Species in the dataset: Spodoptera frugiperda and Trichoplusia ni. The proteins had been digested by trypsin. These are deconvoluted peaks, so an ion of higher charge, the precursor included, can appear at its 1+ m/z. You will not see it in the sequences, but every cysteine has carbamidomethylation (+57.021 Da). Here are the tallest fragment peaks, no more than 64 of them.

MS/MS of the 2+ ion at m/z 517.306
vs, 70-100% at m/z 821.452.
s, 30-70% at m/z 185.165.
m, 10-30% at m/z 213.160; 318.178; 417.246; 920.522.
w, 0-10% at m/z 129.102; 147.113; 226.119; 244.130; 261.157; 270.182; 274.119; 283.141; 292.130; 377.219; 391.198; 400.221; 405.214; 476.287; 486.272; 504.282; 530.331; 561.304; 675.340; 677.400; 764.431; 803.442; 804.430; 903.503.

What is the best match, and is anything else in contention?
IVGSFIVGNK 0.99

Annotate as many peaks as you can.
147.113 -> y1+ | 261.157 -> y2+ | 318.178 -> y3+ | 417.246 -> y4+ | 530.331 -> y5+ | 677.400 -> y6+ | 764.431 -> y7+ | 821.452 -> y8+ | 920.522 -> y9+ | 213.160 -> b2+ | 270.182 -> b3+ | 504.282 -> b5+ | 129.102 -> y1-H2O+ | 244.130 -> y2-NH3+ | 400.221 -> y4-NH3+ | 803.442 -> y8-H2O+ | 804.430 -> y8-NH3+ | 903.503 -> y9-NH3+ | 486.272 -> b5-H2O+ | 185.165 -> a2+ | 476.287 -> a5+ | 274.119 -> internal GSF-H2O | 292.130 -> internal GSF | 391.198 -> internal VGSF | 405.214 -> internal GSFI

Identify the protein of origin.
Uncharacterized protein LOC113494683 (LOC113494683, A0A7E5VKR0, Trichoplusia ni), residues 307 to 316.